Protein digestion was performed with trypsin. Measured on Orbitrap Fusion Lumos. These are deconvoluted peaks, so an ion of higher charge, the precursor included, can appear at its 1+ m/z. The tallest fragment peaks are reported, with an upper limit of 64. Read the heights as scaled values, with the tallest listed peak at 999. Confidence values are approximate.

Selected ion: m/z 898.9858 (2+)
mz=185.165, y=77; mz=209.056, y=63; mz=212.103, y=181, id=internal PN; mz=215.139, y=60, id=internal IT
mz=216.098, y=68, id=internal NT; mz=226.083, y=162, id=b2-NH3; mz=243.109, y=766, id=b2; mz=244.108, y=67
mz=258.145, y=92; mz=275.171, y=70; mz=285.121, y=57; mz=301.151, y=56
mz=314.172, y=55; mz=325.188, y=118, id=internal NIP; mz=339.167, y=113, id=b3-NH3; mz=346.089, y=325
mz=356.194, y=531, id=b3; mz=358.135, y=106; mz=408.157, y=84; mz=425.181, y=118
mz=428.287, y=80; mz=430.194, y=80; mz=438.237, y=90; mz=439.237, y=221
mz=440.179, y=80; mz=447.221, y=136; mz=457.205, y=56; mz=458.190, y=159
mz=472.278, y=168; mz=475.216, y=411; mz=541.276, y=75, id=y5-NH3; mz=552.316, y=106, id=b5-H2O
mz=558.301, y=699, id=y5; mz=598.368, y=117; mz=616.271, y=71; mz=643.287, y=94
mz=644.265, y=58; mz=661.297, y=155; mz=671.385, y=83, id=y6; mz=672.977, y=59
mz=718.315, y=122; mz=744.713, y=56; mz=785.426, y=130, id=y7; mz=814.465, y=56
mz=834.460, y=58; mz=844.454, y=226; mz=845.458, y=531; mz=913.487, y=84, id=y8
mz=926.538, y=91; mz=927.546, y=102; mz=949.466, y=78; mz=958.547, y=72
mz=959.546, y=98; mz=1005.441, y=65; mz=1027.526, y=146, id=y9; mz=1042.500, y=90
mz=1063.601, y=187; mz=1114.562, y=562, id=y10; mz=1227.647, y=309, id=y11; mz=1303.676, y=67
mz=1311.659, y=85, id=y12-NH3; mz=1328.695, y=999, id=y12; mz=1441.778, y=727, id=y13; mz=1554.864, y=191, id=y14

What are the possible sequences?
- NQIITLSNQNIPNTAR, 0.99

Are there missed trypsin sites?
None present.